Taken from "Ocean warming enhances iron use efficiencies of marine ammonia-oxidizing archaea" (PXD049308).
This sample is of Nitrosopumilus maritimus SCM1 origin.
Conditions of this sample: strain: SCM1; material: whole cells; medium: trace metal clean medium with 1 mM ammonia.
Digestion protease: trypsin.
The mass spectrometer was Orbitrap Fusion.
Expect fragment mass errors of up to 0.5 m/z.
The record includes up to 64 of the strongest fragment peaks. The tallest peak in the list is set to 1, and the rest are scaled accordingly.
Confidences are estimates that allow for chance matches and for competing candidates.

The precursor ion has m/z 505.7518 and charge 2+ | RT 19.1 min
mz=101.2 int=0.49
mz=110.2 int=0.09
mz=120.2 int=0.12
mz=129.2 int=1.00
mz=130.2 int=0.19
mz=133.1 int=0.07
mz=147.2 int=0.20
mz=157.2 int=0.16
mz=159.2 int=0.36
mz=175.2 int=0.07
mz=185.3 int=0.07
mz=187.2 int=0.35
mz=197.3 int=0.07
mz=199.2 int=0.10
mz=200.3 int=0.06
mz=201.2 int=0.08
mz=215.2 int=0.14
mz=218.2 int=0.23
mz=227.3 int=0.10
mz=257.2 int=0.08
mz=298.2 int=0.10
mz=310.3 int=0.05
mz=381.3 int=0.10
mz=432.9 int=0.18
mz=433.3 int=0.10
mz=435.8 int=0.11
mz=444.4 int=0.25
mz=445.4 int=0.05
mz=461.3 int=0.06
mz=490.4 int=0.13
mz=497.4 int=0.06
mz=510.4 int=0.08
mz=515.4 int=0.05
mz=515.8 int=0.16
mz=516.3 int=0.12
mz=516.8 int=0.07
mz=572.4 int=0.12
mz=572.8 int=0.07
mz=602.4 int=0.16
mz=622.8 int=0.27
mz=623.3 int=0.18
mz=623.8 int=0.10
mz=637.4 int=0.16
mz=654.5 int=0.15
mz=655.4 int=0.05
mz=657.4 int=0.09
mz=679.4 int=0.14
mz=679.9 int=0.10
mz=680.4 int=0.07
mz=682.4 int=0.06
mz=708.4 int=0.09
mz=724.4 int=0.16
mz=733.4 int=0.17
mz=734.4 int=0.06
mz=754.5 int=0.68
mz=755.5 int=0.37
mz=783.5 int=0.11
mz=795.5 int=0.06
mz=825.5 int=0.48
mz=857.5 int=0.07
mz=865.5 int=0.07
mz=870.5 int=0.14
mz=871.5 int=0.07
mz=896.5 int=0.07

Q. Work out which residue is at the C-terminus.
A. K = lysine.

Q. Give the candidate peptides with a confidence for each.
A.
  GAQPFESFK (confident)

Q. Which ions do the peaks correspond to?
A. 101.2 a(2); 120.2 F immonium; 129.2 b(2); 147.2 y(1); 257.2 b(3); 381.3 y(3); 510.4 y(4); 657.4 y(5); 754.5 y(6); 755.5 y(6)+i; 865.5 y(7)-NH3

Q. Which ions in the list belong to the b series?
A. b2 and b3.

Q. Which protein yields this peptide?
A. DSBA oxidoreductase (Nmar_1181, A9A5S2), residues 248 to 256.